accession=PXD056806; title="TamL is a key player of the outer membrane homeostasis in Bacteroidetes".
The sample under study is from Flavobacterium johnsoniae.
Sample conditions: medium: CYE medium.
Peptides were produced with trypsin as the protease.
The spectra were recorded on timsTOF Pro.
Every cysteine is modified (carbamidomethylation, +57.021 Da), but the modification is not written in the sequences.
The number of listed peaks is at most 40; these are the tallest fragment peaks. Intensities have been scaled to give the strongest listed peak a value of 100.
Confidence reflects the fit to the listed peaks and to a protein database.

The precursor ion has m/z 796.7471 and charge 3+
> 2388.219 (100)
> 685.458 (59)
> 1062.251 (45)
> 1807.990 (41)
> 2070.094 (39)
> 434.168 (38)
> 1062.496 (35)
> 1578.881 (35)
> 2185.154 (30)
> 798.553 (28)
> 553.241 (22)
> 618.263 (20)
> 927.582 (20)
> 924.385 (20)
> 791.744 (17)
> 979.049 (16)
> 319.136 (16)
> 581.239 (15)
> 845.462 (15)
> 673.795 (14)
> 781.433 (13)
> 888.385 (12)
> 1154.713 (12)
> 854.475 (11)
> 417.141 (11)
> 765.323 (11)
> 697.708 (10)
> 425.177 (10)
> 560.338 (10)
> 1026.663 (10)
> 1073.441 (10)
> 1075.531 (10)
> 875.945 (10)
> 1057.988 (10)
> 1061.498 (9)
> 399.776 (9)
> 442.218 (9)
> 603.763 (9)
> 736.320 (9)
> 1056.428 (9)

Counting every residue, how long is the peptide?
Length: 20 residues.

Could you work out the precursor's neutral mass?
Subtract 1.00728 from the m/z and multiply the result by 3: 2387.219 Da.

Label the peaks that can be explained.
* 319.136 = b3
* 399.776 = y7^2+
* 417.141 = b4-NH3
* 434.168 = b4
* 553.241 = a5
* 581.239 = b5
* 685.458 = y6
* 781.433 = y13-NH3^2+
* 798.553 = y7
* 845.462 = y14-NH3^2+
* 924.385 = b8
* 927.582 = y8
* 1026.663 = y9
* 1154.713 = y10
* 1578.881 = y13
* 1807.990 = y15
* 2070.094 = y17
* 2388.219 = precursor

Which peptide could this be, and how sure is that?
FGNDFTQNFYQVEIPLKVTK
Confidence in the match: firm
Other possibilities: -

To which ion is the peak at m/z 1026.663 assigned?
Peak at m/z 1026.663, assigned y9: the last 9 residues (VEIPLKVTK), charge 1+.

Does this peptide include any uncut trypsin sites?
The count is 1, after K17.

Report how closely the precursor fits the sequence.
m/z calculated: 796.7460. Resulting error: +1.4 ppm.